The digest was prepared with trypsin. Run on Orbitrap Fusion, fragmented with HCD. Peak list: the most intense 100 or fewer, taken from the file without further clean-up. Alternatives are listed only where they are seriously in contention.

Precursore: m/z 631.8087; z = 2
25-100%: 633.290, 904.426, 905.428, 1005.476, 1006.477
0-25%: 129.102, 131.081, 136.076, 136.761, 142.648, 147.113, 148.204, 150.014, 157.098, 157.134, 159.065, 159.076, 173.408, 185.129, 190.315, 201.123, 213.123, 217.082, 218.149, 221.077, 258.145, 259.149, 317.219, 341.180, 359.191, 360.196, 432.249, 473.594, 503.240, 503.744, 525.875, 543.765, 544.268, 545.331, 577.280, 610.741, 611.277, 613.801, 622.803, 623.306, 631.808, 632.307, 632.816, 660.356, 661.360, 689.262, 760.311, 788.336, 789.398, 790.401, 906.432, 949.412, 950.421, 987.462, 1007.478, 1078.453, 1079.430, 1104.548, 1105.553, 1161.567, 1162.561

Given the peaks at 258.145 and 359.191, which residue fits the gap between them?
Taking the difference yields 101.046, in agreement with threonine (T), residue mass 101.048.

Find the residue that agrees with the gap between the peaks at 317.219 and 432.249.
A difference of 115.030 is observed; it matches aspartate (D), residue mass 115.027.

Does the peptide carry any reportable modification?
No, nothing to report.

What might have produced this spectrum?
TGVTDEDLDVAK 99%

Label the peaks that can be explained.
1005.48 y9, 1006.48 y9 iso1, 904.43 y8, 905.43 y8 iso1, 159.08 b2, 789.40 y7, 1007.48 y9 iso2, 258.15 b3, 660.36 y6, 622.80 precursor-H2O++, 623.31 precursor-H2O++ iso1, 790.40 y7 iso1, 545.33 y5, 317.22 y3, 218.15 y2, 359.19 b4, 1162.56 y11 iso1, 1161.57 y11, 201.12 y2-NH3, 906.43 y8 iso2, 1105.55 y10 iso1, 1104.55 y10, 432.25 y4, 503.74 y9++ iso1, 543.77 y10-H2O++, 544.27 y10-H2O++ iso1, 661.36 y6 iso1, 987.46 y9-H2O, 259.15 b3 iso1, 129.10 y1-H2O, 503.24 y9++, 341.18 b4-H2O, 631.81 precursor++, 147.11 y1, 157.10 internal-GV, 217.08 internal-TD, 360.20 b4 iso1, 131.08 a2